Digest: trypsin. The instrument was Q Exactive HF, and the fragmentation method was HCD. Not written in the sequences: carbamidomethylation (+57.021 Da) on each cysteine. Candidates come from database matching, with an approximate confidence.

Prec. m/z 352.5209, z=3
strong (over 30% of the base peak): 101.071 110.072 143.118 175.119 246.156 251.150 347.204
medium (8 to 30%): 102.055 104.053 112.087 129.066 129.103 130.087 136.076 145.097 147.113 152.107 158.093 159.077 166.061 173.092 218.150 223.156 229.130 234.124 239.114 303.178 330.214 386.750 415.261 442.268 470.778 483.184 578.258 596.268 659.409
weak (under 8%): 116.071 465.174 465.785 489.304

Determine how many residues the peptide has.
Residues: 9.

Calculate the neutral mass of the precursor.
Neutral mass = 3 × (m/z − 1.00728) = 1054.541 Da.

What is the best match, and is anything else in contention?
LHTEDITAR (confident)

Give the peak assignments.
175.119 [y1+ +R] | 246.156 [y2+ +A] | 347.204 [y3+ +T] | 251.150 [b2+ +LH] | 596.268 [b5+ +TED] | 158.093 [y1-NH3+] | 229.130 [y2-NH3+] | 578.258 [b5-H2O+] | 223.156 [a2+] | 145.097 [int TA-CO] | 173.092 [int TA] | 239.114 [int HT] | 483.184 [int HTED] | 102.055 [immonium E] | 110.072 [immonium H] | 112.087 [immonium R-NH3]

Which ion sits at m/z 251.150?
mz=251.150; ion=b2+; description=the first 2 residues (LH), charge 1+

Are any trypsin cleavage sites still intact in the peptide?
Zero missed sites.